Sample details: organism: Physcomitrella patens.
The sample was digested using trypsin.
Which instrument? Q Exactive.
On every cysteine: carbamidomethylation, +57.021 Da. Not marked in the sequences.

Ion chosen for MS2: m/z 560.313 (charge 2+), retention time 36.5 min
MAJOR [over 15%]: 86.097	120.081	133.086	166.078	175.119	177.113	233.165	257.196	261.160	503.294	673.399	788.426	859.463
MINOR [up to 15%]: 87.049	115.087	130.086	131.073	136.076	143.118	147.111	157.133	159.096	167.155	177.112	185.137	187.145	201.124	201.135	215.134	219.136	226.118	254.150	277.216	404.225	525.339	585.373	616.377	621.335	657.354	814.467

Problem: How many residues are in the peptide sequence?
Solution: Length: 11 residues.

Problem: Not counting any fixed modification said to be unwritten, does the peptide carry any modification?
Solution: No, none.

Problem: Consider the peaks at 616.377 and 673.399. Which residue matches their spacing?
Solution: Subtraction gives 57.022, which matches the residue mass of glycine (G) (57.021).

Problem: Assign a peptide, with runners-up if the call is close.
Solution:
1) FLADGIVATGR: 99%

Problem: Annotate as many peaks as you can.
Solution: Imm-L/I 86.10, Imm-F 120.08, y1 175.12, a2 233.17, b2 261.16, y4 404.23, y5 503.29, y6 616.38, y7 673.40, y8 788.43, y9 859.46

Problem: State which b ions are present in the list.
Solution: b2.

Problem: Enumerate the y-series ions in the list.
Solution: y1, y4, y5, y6, y7, y8 and y9.

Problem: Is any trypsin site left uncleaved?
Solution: Zero missed sites.

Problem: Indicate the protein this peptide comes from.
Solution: Glutamate decarboxylase (LOC112275488, A0A2K1IIK7, Physcomitrium patens), residues 356 to 366.